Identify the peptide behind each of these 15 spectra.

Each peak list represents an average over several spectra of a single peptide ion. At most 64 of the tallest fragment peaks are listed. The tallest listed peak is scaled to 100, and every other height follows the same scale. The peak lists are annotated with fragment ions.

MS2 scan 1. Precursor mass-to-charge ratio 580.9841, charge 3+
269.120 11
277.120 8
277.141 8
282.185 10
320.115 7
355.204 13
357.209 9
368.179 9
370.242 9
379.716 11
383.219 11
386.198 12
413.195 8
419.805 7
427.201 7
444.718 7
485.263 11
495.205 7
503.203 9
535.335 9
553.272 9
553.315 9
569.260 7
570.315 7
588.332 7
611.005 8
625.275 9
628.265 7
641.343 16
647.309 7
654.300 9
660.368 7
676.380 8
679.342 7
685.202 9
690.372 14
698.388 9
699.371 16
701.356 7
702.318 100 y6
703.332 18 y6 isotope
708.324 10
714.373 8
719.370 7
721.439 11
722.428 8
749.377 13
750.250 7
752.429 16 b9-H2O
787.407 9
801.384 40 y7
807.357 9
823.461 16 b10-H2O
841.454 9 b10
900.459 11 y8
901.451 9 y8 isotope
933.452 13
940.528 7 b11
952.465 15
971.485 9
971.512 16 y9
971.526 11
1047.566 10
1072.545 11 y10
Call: LGGATVVATAVVPDEVDK
ID confidence: good, 90%
Not ruled out: none
Modified residues: none

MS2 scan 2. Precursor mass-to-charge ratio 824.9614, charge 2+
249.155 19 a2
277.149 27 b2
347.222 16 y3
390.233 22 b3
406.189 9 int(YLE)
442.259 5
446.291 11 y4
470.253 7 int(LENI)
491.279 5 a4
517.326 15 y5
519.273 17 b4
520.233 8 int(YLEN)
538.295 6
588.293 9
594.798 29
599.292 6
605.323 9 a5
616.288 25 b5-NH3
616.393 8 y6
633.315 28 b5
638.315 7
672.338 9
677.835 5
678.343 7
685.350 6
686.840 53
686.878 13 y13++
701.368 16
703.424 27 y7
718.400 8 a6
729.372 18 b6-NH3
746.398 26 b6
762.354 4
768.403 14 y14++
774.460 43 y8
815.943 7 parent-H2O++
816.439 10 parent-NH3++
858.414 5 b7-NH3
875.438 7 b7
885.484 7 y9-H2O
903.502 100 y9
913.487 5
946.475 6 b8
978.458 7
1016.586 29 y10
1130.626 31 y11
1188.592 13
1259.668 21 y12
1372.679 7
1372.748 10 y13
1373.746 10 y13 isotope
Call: IYLENIEASVAVLSK
ID confidence: firm, 99%
Not ruled out: none
Modified residues: none

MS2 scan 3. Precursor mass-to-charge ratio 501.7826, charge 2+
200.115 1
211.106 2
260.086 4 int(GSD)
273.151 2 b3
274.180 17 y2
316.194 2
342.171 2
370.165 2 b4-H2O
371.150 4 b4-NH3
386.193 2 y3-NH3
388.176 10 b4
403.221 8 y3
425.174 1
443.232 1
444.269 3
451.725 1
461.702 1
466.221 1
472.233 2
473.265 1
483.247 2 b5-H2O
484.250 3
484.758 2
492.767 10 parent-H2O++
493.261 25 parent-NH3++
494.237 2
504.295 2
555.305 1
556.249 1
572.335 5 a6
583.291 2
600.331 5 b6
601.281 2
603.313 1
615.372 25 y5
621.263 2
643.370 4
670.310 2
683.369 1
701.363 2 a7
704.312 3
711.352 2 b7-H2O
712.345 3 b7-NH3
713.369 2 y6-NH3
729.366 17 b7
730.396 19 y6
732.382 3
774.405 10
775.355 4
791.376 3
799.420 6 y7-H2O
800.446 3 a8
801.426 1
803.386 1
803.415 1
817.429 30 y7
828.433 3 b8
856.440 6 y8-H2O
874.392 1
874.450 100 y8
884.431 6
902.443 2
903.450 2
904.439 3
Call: KGSDLVEVR
ID confidence: firm, 99%
Not ruled out: none
Modified residues: none

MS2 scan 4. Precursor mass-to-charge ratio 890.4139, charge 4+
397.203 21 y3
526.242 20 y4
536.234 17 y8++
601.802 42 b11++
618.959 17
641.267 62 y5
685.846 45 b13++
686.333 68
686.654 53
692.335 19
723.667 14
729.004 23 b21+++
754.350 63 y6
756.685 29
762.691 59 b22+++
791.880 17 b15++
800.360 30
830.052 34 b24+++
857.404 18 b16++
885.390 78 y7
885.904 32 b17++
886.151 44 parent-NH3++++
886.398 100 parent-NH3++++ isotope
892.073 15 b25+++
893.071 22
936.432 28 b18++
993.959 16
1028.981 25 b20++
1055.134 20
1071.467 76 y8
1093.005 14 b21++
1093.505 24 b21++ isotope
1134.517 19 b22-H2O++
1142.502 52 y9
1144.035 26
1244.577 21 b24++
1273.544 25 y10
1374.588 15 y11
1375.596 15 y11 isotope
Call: IHDLIGTHTDVPAPDMGTNAQTMAWMLDEYSK
ID confidence: firm, 99%
Not ruled out: none
Modified residues: none

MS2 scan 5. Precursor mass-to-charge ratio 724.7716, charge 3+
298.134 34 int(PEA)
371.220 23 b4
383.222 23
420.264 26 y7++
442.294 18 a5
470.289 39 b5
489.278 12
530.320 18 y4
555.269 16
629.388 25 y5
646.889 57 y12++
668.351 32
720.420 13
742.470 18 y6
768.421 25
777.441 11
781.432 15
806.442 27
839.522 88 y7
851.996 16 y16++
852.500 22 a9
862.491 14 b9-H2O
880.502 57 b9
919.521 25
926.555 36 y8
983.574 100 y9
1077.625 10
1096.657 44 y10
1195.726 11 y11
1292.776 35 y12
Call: IVTGVPEAIPVIGSPLVELLR
ID confidence: firm, 99%
Not ruled out: none
Modified residues: none
From protein: Cytochrome b6 (petB, P05642)
Location: 150-170
Protein's organism: Zea mays

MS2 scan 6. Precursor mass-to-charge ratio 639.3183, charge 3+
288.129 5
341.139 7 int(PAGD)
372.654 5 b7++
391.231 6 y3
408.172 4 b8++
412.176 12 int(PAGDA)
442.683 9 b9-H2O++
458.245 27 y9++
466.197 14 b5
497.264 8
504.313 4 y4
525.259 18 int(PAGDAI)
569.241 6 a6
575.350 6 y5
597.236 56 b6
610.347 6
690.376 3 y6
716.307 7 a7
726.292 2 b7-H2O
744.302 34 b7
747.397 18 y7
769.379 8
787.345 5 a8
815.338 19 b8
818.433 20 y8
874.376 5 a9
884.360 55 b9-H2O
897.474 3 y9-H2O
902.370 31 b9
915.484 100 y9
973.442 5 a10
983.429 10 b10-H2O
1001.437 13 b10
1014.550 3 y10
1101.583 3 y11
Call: HVGGDMFASVPAGDAILMK
ID confidence: firm, 99%
Not ruled out: none
Modified residues: none
From protein: Caffeic acid 3-O-methyltransferase (COMT, Q06509)
Location: 248-266
Protein's organism: Zea mays

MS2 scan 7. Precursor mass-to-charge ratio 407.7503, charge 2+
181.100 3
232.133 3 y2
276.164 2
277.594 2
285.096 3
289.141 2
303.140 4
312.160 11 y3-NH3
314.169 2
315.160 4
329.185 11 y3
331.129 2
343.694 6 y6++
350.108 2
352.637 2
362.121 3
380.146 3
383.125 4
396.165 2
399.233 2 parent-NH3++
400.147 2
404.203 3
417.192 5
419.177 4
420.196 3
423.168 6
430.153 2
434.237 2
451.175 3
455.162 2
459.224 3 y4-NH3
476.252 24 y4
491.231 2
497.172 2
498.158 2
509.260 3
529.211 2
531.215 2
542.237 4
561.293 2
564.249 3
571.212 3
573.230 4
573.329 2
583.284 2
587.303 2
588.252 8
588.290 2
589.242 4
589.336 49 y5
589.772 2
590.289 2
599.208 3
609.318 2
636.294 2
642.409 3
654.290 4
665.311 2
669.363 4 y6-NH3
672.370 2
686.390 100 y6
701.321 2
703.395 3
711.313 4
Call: KPLFPGR
ID confidence: firm, 99%
Not ruled out: none
Modified residues: none

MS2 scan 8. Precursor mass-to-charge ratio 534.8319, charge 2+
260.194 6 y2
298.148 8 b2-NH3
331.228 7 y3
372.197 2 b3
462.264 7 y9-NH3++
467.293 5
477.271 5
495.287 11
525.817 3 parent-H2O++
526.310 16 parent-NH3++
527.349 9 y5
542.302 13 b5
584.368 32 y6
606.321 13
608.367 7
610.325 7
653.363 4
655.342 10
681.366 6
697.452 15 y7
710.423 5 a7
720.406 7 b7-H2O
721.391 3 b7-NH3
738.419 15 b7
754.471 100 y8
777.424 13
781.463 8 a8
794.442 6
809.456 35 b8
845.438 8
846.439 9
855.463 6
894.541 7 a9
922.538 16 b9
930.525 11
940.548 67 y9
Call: KWGLGPVALK
ID confidence: firm, 99%
Not ruled out: none
Modified residues: none

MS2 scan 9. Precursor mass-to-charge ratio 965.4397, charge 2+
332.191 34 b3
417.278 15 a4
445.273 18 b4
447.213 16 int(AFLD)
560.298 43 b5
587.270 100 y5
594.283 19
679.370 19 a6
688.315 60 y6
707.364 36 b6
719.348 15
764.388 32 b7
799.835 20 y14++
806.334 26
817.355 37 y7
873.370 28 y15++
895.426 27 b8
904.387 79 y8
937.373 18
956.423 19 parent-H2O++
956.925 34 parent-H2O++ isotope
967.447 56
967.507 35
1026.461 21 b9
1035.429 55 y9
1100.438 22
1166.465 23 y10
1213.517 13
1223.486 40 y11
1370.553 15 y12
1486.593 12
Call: LAFLDFGMMSETPEDAR
ID confidence: firm, 99%
Not ruled out: none
Modified residues: none

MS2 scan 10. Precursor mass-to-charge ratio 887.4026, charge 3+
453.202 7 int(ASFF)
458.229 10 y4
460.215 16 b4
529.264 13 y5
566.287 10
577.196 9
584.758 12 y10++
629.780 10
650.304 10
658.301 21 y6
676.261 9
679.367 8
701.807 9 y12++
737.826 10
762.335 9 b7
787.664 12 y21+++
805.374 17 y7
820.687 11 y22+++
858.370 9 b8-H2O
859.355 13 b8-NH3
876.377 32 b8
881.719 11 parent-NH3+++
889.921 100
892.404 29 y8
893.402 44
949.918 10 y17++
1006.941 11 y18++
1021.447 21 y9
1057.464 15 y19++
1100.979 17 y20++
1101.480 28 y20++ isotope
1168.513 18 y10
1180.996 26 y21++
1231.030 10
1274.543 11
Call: ISVC[Carbamidomethyl]STNNPVDASFFESFEASHSK
ID confidence: firm, 99%
Not ruled out: none
Modified residues: carbamidomethylation on C4

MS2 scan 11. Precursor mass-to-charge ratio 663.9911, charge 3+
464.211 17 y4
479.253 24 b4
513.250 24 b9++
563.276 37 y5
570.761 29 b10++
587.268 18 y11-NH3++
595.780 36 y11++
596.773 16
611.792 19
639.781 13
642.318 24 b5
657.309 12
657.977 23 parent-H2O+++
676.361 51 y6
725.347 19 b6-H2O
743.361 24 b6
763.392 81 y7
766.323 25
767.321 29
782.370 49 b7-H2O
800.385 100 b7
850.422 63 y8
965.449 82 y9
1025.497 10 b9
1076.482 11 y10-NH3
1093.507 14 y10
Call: IDHIYTGPQDSSIVDAMK
ID confidence: firm, 99%
Not ruled out: none
Modified residues: none

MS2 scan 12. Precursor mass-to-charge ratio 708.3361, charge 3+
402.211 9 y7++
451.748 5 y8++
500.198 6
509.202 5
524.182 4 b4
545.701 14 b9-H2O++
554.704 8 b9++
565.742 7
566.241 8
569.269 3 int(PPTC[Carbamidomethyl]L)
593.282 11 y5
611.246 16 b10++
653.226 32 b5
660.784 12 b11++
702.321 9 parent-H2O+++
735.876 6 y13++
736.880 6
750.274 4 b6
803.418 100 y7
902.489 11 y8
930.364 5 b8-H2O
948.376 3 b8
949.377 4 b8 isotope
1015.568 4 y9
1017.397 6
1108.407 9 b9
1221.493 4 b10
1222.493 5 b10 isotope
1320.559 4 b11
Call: HC[Carbamidomethyl]PEEPPTC[Carbamidomethyl]LVPLPEGYK
ID confidence: good, 90%
Not ruled out: none
Modified residues: carbamidomethylation on C2 and carbamidomethylation on C9

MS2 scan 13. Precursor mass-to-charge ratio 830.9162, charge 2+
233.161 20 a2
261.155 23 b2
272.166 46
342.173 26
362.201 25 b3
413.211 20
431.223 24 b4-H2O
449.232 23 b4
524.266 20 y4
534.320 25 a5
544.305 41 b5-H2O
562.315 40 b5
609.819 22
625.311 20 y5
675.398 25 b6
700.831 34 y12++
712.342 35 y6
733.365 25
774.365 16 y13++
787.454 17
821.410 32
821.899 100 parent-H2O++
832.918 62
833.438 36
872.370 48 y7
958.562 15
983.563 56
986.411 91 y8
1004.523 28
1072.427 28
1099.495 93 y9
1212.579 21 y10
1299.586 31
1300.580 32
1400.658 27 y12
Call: IFTSLLNC[Carbamidomethyl]STTFEK
ID confidence: firm, 99%
Not ruled out: none
Modified residues: carbamidomethylation on C8

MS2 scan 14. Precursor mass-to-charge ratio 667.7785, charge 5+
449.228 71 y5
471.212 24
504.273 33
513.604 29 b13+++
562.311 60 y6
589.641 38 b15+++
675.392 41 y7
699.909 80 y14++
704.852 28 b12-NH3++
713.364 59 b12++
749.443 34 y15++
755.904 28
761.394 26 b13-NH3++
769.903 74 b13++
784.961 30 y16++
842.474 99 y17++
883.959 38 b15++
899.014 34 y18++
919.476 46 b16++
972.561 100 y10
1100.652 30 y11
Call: KPWAHEHKPLSNLLDAVNAIKPTVLIGTSGK
ID confidence: good, 90%
Not ruled out: none
Modified residues: none

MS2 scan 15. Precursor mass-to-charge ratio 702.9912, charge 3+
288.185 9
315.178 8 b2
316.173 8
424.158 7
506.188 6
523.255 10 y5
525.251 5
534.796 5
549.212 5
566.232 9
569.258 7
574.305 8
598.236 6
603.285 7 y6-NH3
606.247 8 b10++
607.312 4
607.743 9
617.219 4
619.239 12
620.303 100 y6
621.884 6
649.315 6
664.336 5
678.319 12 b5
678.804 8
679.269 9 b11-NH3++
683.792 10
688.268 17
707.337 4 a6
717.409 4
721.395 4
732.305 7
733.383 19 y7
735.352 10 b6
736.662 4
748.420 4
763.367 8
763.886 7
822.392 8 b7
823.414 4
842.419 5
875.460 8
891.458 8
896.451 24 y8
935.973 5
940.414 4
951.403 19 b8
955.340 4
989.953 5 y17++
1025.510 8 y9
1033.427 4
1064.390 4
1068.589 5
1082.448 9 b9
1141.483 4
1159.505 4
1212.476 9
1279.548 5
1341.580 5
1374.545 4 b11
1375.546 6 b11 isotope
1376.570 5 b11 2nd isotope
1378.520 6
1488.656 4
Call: KWDFTGSEMEYLPFGSGR
ID confidence: firm, 99%
Not ruled out: none
Modified residues: none

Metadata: The sample comes from Zea mays. Peptides were fragmented with CID.